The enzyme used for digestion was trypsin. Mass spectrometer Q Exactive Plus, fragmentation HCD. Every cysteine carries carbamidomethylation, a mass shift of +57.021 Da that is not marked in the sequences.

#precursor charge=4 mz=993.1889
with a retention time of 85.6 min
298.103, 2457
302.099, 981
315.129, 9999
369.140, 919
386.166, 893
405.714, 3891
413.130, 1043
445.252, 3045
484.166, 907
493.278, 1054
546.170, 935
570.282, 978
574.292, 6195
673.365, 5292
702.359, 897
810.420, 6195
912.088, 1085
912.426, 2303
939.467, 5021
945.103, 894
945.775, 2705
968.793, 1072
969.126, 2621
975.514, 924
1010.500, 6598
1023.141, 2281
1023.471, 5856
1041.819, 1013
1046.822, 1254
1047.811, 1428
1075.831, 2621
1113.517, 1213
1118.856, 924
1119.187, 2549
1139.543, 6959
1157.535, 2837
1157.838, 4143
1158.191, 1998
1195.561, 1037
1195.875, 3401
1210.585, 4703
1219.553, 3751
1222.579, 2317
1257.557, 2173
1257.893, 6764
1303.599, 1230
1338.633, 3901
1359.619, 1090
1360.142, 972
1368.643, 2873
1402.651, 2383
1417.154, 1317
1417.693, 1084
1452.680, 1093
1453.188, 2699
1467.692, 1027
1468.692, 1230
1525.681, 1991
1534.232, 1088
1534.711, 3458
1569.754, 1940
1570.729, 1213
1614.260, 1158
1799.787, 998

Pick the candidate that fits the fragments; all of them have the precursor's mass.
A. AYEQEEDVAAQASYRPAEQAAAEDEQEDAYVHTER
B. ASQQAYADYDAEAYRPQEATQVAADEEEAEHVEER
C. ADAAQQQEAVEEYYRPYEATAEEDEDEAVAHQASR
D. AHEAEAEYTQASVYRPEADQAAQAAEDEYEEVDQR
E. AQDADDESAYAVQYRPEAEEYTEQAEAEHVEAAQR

The answer is AQDADDESAYAVQYRPEAEEYTEQAEAEHVEAAQR, option E. Count of matched b and y ions: 0 for A, 0 for B, 2 for C, 0 for D and 27 for E.

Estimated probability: 0.99
Peak labels:
- y4, 445.252
- y5, 574.292
- y6, 673.365
- y7, 810.420
- y7^2, 405.714
- y8, 939.467
- y9, 1010.500
- y10, 1139.543
- y10^2, 570.282
- y11, 1210.585
- y12, 1338.633
- y13, 1467.692
- y22^2, 1303.599
- y23^3, 912.088
- y24^2, 1417.154
- y24^3, 945.103
- y25^2, 1452.680
- y25^3, 968.793
- y26^2, 1534.232
- y26^3, 1023.141
- y27^2, 1569.754
- y27^3, 1046.822
- y28^3, 1075.831
- y29^3, 1118.856
- y33^3, 1257.557
- b3, 315.129
- b4, 386.166
- y26-NH3^2, 1525.681
- b3-NH3, 298.103
- b4-NH3, 369.140
- b5-NH3, 484.166
- int. DAD, 302.099
- y23^3 M+1, 912.426
- y25^3 M+1, 969.126
- y26^3 M+1, 1023.471
- y29^3 M+1, 1119.187
- y33^3 M+1, 1257.893
- y25^2 M+1, 1453.188
- y13 M+1, 1468.692